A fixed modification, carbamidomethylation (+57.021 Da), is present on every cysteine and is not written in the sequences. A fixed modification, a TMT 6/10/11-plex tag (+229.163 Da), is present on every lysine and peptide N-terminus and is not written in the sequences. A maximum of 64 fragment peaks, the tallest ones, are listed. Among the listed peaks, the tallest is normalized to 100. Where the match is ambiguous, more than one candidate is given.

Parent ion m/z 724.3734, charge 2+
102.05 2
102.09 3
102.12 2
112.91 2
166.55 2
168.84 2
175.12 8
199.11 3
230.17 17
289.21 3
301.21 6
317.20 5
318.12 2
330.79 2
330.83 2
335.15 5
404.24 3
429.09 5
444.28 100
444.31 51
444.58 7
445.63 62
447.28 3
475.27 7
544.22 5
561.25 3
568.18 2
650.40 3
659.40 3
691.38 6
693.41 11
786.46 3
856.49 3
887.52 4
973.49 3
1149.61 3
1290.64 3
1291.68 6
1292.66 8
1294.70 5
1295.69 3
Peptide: SSAPTITPECR
Match probability: 0.90
Modifications: only the fixed ones | Calculated monoisotopic mass: 1446.7340 Da | Precursor error: -1.2 ppm | Intensity explained: 19% | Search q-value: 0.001 | Protein match: Secretogranin-1 (Chgb, O35314) | Residues: 48-58 | Neutral mass: 1446.732 Da
Annotation:
102.05 2 ?
102.09 3 ?
102.12 2 ?
112.91 2 ?
166.55 2 ?
168.84 2 ?
175.12 8 y1
199.11 3 ?
230.17 17 cleaved tag
289.21 3 a1
301.21 6 ?
317.20 5 b1
318.12 2 y2-NH3
330.79 2 ?
330.83 2 ?
335.15 5 y2
404.24 3 b2
429.09 5 ?
444.28 100 ?
444.31 51 ?
444.58 7 ?
445.63 62 ?
447.28 3 a3
475.27 7 b3
544.22 5 y4-NH3
561.25 3 y4
568.18 2 ?
650.40 3 ?
659.40 3 ?
691.38 6 ?
693.41 11 ?
786.46 3 b6
856.49 3 ?
887.52 4 b7
973.49 3 y8
1149.61 3 ?
1290.64 3 ?
1291.68 6 ?
1292.66 8 ?
1294.70 5 ?
1295.69 3 ?

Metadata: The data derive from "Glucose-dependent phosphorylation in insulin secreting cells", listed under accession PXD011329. The sample originates from Rattus norvegicus. The study asks how glucose stimulation changes protein phosphorylation and kinase activity over time in insulin-secreting rat beta-cells. INS-1E cells were exposed to high glucose (16.7 mM) or kept at low glucose (2.5 mM) for 5, 30 and 60 min. Samples were TMT10plex-multiplexed, so each run holds several conditions, and both phospho-enriched and non-enriched fractions were analysed. Recorded for this sample: strain: INS-1E; material: cell lysate; medium: Krebs-Ringer bicarbonate HEPES buffer; multiplexed conditions: high glucose 16.7 mM and low glucose 2.5 mM at 5, 30 and 60 min. Peptides were generated by digestion with trypsin. Spectra from LTQ Orbitrap Elite.